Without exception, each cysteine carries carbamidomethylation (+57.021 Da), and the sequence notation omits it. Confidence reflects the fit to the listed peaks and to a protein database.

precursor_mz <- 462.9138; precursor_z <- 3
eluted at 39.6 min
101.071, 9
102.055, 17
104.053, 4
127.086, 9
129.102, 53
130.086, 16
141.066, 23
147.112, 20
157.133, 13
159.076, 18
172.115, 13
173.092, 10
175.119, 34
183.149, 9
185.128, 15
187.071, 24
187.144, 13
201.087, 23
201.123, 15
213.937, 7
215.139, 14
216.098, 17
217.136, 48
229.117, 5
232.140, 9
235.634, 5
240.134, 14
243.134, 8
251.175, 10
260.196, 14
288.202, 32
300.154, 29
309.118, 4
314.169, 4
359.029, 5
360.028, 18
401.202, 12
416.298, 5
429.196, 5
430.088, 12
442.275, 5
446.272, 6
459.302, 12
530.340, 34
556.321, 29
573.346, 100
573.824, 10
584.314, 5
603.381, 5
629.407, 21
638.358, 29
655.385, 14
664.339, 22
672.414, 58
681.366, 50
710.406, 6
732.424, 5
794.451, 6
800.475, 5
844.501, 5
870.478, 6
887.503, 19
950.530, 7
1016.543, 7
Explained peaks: y4 at 573.346; y5 at 672.414; y1 at 175.119; y2 at 288.202; b3 at 300.154; y4-NH3 at 556.321; b2 at 187.071; y7 at 887.503; a2 at 159.076; Imm-E at 102.055; y5-NH3 at 655.385; y3 at 459.302; int. IAES at 401.202; Imm-Q at 101.071; y8 at 1016.543; y7-NH3 at 870.478; y3-NH3 at 442.275; y6 at 800.475; int. DIAE at 429.196; int. IAE at 314.169
Shortlist:
#1 ADIAESQVNK[+43.0058]LR [probable, 90%]
Molecular formula: C57H99N19O21 | Calculated mass: 1385.7263 Da | Intensity explained: 41% | Neutral mass: 1385.720 Da | Order taken from the database: A1-D2

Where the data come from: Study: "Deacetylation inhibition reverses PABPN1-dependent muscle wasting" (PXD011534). The analysed material came from Mus musculus. The study asks how reduced PABPN1 levels cause muscle wasting by comparing proteome and acetylome of mouse muscles expressing shRNA against PABPN1 with control muscles. Acetylated peptides were enriched with anti-acetyl-lysine beads and analysed alongside total proteomes. Recorded for this sample: genotype: PABPN1 knockdown (shRNA); extract: acetyl-lysine peptide enrichment. Digestion protease: trypsin. Tandem mass spectra were obtained on Q Exactive.